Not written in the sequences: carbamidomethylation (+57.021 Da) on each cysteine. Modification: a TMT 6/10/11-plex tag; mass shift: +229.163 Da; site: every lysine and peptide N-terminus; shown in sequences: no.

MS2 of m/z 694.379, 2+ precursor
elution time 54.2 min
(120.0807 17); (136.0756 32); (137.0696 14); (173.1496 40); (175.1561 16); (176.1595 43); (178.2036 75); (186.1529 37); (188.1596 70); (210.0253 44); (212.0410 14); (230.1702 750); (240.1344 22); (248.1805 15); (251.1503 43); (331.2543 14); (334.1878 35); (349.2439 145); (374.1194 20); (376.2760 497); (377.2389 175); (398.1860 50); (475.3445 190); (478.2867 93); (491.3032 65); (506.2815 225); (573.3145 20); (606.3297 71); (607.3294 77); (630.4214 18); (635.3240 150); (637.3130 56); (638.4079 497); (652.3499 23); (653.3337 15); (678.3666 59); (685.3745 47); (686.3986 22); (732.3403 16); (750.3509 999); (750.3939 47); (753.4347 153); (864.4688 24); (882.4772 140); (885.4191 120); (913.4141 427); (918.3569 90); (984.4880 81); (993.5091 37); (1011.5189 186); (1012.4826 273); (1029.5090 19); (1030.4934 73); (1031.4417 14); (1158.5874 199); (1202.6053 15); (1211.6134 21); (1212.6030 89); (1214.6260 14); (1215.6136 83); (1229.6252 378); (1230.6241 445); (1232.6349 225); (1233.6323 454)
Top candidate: FEEDYVK
P(correct): 0.99
Could also be: none
Mods: only the fixed ones; Calculated mass: 1386.7437 Da; Intensity explained: 64%; Backbone bonds with an ion: 6 of 6; Source protein: Sulfotransferase 1 family member D1 (Sult1d1, Q3UZZ6); Observed mass: 1386.743 Da; Order not fixed by the main ion series: none
Fragment ions: 120.08: immonium F, 136.08: immonium Y, 230.17: tag ion, 349.24: a1, 374.12: int EED, 376.28: y1, 377.24: b1, 475.34: y2, 478.29: a2, 506.28: b2, 607.33: a3, 635.32: b3, 638.41: y3, 685.37: precursor-H2O 2+, 732.34: b4-H2O, 750.35: b4, 753.43: y4, 864.47: y5-H2O, 882.48: y5, 885.42: a5, 913.41: b5, 984.49: a6, 993.51: y6-H2O, 1011.52: y6, 1012.48: b6

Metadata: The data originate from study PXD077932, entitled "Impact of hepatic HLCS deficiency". The origin of the sample is Mus musculus. Recorded for this sample: run type: fraction series; material: liver; genotype: Hlcs floxed; time: 24 h fasted; tmt mix: eGFP-injected control and iCre-injected Hlcs liver knockout; fraction: 15. enzyme=trypsin. Instrument = Orbitrap Fusion Lumos; fragmentation = HCD.